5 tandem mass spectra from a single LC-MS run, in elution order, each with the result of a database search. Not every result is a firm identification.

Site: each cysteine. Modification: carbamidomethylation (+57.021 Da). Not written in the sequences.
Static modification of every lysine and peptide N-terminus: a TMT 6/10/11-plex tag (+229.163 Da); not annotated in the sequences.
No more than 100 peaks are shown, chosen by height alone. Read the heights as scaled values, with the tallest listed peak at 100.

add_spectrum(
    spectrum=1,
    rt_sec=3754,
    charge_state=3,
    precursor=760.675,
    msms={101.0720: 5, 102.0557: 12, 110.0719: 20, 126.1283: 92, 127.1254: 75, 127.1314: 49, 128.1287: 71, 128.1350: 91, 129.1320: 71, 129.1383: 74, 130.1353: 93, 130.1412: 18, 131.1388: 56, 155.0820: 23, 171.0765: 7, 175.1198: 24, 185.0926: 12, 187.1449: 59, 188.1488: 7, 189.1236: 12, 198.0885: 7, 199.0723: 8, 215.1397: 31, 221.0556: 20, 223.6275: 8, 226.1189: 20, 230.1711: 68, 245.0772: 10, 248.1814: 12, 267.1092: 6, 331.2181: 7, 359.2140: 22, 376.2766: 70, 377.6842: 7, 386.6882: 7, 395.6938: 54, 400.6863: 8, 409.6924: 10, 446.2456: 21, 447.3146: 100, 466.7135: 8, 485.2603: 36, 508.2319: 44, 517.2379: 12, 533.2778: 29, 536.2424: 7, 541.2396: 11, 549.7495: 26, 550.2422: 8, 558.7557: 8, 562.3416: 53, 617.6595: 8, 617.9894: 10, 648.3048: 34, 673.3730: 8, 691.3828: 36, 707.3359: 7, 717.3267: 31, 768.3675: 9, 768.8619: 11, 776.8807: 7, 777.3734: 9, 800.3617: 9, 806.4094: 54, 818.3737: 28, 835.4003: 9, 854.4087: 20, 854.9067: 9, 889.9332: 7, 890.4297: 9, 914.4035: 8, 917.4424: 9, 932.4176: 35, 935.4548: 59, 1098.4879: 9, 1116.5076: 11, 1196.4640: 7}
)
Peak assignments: y1 at 376.2766; y2 at 447.3146; y3 at 562.3416; y4 at 691.3828; y5 at 806.4094; y6 at 935.4548; b1 at 359.2140; b2 at 446.2456; b3 at 533.2778; b4 at 648.3048; y4-H2O at 673.3730; y6-H2O at 917.4424; b5-H3PO4 at 717.3267; b6-H3PO4 at 818.3737; b7-H3PO4 at 932.4176; a1 at 331.2181; int TI-CO at 187.1449; int TI at 215.1397; int ED at 245.0772; imm. E at 102.0557; tag ion at 230.1711; reporter at 126.1283; reporter at 127.1254; reporter at 127.1314; reporter at 128.1287; reporter at 128.1350; reporter at 129.1320; reporter at 129.1383; reporter at 130.1353; reporter at 130.1412; reporter at 131.1388; int TI-CO isotope at 188.1488
Putative peptide: ESSDS(ph)TNTTIEDEDAK
Assignment confidence: 80%
Runners-up: ESSDST(ph)NTTIEDEDAK (confidence 10%)
Protein: Calcium/calmodulin-dependent protein kinase type II subunit beta (Camk2b, P28652)
Position in protein: 393-408
Species: Mus musculus
Neutral mass: 2279.003 Da

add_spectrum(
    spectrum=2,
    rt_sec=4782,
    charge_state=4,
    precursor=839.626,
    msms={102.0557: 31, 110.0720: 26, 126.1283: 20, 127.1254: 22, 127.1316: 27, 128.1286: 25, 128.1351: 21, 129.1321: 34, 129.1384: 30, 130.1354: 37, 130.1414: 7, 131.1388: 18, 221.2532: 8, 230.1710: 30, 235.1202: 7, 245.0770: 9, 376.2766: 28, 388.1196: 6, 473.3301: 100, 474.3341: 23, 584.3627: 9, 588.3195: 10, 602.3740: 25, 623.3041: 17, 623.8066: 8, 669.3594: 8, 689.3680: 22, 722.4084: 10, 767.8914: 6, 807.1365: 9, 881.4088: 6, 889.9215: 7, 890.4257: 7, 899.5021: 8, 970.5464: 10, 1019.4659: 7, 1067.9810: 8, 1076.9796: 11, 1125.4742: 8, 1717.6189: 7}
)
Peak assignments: y1 at 376.2766; y2 at 473.3301; y3 at 602.3740; b3 at 588.3195; b4 at 689.3680; b6 at 899.5021; b7 at 970.5464; b13++ at 881.4088; b17++ at 1125.4742; y3-H2O at 584.3627; b12-H3PO4++ at 767.8914; b14-H3PO4++ at 889.9215; int ED at 245.0770; imm. E at 102.0557; imm. H at 110.0720; tag ion at 230.1710; reporter at 126.1283; reporter at 127.1254; reporter at 127.1316; reporter at 128.1286; reporter at 128.1351; reporter at 129.1321; reporter at 129.1384; reporter at 130.1354; reporter at 130.1414; reporter at 131.1388; y2 isotope at 474.3341; b14-H3PO4++ isotope at 890.4257
Putative peptide: ETQTPLATHQS(ph)EEDEEDEEM(ox)VEPK
Assignment confidence: 50%
Runners-up: ETQTPLAT(ph)HQSEEDEEDEEM(ox)VEPK (confidence 35%)
Protein: Cytoplasmic dynein 1 intermediate chain 1 (Dync1i1, O88485)
Position in protein: 152-175
Species: Mus musculus
Neutral mass: 3354.475 Da

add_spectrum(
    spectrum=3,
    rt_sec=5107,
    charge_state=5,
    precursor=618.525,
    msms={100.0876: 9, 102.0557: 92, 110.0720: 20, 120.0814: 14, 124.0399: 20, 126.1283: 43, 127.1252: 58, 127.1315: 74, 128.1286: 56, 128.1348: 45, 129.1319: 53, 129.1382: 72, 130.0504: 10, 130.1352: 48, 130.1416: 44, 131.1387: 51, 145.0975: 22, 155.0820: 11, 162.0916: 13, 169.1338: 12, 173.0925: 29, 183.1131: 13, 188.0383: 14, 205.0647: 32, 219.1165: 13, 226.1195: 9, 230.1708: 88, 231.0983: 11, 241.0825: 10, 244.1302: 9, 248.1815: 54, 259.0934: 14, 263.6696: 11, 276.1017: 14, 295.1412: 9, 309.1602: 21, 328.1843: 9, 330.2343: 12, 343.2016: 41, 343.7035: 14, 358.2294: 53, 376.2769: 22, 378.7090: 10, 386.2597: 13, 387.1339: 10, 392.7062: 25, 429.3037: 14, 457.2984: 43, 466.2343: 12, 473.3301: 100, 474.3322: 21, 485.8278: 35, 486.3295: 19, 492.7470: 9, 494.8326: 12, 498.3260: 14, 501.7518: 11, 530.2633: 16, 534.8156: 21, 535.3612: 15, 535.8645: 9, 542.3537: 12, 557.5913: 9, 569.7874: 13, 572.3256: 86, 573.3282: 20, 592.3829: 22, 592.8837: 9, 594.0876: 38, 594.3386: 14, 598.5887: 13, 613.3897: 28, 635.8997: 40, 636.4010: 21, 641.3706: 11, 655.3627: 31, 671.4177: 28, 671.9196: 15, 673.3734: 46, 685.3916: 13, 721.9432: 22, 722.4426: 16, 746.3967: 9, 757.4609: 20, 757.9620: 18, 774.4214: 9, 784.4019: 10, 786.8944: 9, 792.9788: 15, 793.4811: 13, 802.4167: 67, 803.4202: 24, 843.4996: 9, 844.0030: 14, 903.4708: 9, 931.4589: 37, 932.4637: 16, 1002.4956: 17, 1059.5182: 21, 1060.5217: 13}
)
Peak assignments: y1 at 376.2769; y2 at 473.3301; y5++ at 534.8156; y7++ at 641.3706; b1 at 358.2294; b2 at 457.2984; b3 at 572.3256; b4 at 673.3734; b5 at 802.4167; b6 at 931.4589; b7 at 1002.4956; b8 at 1059.5182; y3-H3PO4 at 542.3537; y4-H3PO4 at 613.3897; y5-H3PO4++ at 485.8278; y6-H3PO4++ at 535.3612; y7-H3PO4++ at 592.3829; y8-H3PO4++ at 635.8997; y9-H3PO4++ at 671.4177; y10-H3PO4++ at 721.9432; y11-H3PO4++ at 757.4609; y12-H3PO4++ at 792.9788; y13-H3PO4++ at 843.4996; b4-H2O at 655.3627; b5-H2O at 784.4019; a1 at 330.2343; a2 at 429.3037; a5 at 774.4214; int TA-CO at 145.0975; int TA-H2O at 155.0820; int TA at 173.0925; int GM(ox) at 205.0647; int TAA-H2O at 226.1195; int TE at 231.0983; int EE-H2O at 241.0825; int TAA at 244.1302; int EE at 259.0934; int AGM(ox) at 276.1017; imm. E at 102.0557; tag ion at 230.1708; reporter at 126.1283; reporter at 127.1252; reporter at 127.1315; reporter at 128.1286; reporter at 128.1348; reporter at 129.1319; reporter at 129.1382; reporter at 130.1352; reporter at 130.1416; reporter at 131.1387; y2 isotope at 474.3322; y5-H3PO4++ isotope at 486.3295; y6-H3PO4++ isotope at 535.8645; b3 isotope at 573.3282; y7-H3PO4++ isotope at 592.8837; y8-H3PO4++ isotope at 636.4010; y9-H3PO4++ isotope at 671.9196; y10-H3PO4++ isotope at 722.4426; y11-H3PO4++ isotope at 757.9620; y12-H3PO4++ isotope at 793.4811; b5 isotope at 803.4202; y13-H3PO4++ isotope at 844.0030; b6 isotope at 932.4637; b8 isotope at 1060.5217
Putative peptide: QVDTEEAGM(ox)VTAATASNVKAS(ph)PK
Assignment confidence: 99%
Protein: PC4 and SFRS1-interacting protein (Psip1, Q99JF8)
Position in protein: 156-178
Species: Mus musculus
Neutral mass: 3087.589 Da

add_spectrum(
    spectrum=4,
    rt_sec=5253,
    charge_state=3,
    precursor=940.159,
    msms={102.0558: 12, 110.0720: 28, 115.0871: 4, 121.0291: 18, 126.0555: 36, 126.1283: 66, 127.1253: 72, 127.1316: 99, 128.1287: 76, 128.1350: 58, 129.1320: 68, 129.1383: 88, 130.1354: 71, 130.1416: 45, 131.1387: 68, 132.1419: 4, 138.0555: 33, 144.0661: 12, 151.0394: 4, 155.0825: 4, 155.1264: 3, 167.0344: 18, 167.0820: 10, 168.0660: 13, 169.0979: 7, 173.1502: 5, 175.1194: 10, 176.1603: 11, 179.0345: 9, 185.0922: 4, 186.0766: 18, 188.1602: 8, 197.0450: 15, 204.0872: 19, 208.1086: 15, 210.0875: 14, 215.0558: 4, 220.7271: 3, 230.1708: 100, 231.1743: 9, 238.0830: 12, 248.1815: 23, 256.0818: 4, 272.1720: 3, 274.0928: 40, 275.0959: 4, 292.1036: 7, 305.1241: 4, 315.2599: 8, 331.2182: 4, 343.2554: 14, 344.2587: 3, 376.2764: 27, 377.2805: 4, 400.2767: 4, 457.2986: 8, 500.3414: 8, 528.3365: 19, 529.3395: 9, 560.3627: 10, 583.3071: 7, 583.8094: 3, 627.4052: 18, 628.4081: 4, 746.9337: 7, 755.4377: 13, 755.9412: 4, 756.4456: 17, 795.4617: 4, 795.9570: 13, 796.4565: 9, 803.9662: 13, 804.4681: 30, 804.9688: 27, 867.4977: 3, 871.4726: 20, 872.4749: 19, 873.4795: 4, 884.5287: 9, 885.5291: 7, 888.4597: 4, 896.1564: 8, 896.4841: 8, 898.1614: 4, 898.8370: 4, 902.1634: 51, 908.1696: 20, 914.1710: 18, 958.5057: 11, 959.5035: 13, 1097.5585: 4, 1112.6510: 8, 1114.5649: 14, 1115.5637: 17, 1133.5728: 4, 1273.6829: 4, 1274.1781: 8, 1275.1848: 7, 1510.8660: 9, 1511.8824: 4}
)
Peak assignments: y1 at 376.2764; y6 at 884.5287; y12++ at 755.4377; y13++ at 803.9662; b1 at 343.2554; b2 at 400.2767; b3 at 457.2986; b4 at 528.3365; b5 at 627.4052; b6 at 756.4456; b7 at 871.4726; b8 at 958.5057; y6-NH3 at 867.4977; y12-NH3++ at 746.9337; b10-H3PO4 at 1114.5649; a1 at 315.2599; a4 at 500.3414; imm. E at 102.0558; imm. H at 110.0720; tag ion at 230.1708; reporter at 126.1283; reporter at 127.1253; reporter at 127.1316; reporter at 128.1287; reporter at 128.1350; reporter at 129.1320; reporter at 129.1383; reporter at 130.1354; reporter at 130.1416; reporter at 131.1387; reporter isotope at 132.1419; tag ion isotope at 231.1743; b1 isotope at 344.2587; y1 isotope at 377.2805; b4 isotope at 529.3395; b5 isotope at 628.4081; y12++ isotope at 755.9412; b7 isotope at 872.4749; b7 2nd isotope at 873.4795; y6 isotope at 885.5291; b8 isotope at 959.5035; b10-H3PO4 isotope at 1115.5637
Putative peptide: LGGAVEDSSS(ph)PPSTLNLSGAHRK
Assignment confidence: 85%
Runners-up: LGGAVEDSS(ph)SPPSTLNLSGAHRK (confidence 15%)
Protein: Caytaxin (Atcay, Q8BHE3)
Position in protein: 37-59
Species: Mus musculus
Neutral mass: 2817.455 Da

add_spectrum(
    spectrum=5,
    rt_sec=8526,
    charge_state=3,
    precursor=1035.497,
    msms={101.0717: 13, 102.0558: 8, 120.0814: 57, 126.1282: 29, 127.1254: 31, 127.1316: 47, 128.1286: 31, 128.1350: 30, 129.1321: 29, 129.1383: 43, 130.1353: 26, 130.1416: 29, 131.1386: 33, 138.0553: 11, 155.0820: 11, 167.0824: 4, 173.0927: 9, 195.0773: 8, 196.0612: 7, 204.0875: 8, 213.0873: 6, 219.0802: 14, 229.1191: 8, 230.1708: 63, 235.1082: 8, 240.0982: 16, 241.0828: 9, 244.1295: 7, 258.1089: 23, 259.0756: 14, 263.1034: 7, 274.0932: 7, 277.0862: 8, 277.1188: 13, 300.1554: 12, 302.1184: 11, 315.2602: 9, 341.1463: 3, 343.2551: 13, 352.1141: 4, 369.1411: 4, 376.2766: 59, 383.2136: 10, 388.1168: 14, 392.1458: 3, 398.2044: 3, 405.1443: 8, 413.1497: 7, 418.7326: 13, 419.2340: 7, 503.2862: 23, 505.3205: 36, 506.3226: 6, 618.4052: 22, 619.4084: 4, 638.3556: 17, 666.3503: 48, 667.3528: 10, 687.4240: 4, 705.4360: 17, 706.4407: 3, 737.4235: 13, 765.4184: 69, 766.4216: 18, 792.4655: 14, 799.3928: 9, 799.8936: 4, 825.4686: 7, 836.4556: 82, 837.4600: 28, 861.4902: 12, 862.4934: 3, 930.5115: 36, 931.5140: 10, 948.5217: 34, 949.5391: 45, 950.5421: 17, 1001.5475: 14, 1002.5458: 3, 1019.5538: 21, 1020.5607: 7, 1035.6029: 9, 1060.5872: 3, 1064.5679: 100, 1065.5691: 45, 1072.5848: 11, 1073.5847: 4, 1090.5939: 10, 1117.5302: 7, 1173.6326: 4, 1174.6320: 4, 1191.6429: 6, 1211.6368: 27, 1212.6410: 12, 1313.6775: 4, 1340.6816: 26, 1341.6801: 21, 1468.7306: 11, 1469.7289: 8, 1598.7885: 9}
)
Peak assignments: y1 at 376.2766; y2 at 505.3205; y3 at 618.4052; y4 at 705.4360; y5 at 792.4655; y8 at 1117.5302; b1 at 343.2551; b2 at 503.2862; b3 at 666.3503; b4 at 765.4184; b5 at 836.4556; b6 at 949.5391; b7 at 1064.5679; b8 at 1211.6368; b9 at 1340.6816; b10 at 1468.7306; y4-H2O at 687.4240; y6-H3PO4 at 861.4902; y7-H3PO4 at 948.5217; y8-H3PO4 at 1019.5538; y9-H3PO4 at 1090.5939; y10-H3PO4 at 1191.6429; a1 at 315.2602; a3 at 638.3556; a4 at 737.4235; int AT-H2O at 155.0820; int AT at 173.0927; int M(ox)A at 219.0802; int LD at 229.1191; int DF-CO at 235.1082; int EQ-H2O at 240.0982; int ATA at 244.1295; int EQ at 258.1089; int EM(ox)-H2O at 259.0756; int DF at 263.1034; int EM(ox) at 277.0862; int FE at 277.1188; int ALD at 300.1554; int DFE at 392.1458; int QEM(ox) at 405.1443; imm. Q at 101.0717; imm. E at 102.0558; imm. F at 120.0814; tag ion at 230.1708; reporter at 126.1282; reporter at 127.1254; reporter at 127.1316; reporter at 128.1286; reporter at 128.1350; reporter at 129.1321; reporter at 129.1383; reporter at 130.1353; reporter at 130.1416; reporter at 131.1386; y2 isotope at 506.3226; y3 isotope at 619.4084; b3 isotope at 667.3528; y4 isotope at 706.4407; b4 isotope at 766.4216; b5 isotope at 837.4600; y6-H3PO4 isotope at 862.4934; b6 isotope at 950.5421; y8-H3PO4 isotope at 1020.5607; b7 isotope at 1065.5691; b8 isotope at 1212.6410; b9 isotope at 1341.6801; b10 isotope at 1469.7289
Putative peptide: LCYVALDFEQEM(ox)ATAASS(ph)SSLEK
Assignment confidence: 90%
Runners-up: LCYVALDFEQEM(ox)ATAAS(ph)SSSLEK (confidence 5%)
Neutral mass: 3103.469 Da

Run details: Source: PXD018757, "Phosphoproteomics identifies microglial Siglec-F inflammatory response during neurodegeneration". Sample species: Mus musculus. Sample conditions: method: TMT labelled, phosphopeptide enrichment, LC-MS/MS. The digesting enzyme was trypsin. Fragmentation used: HCD.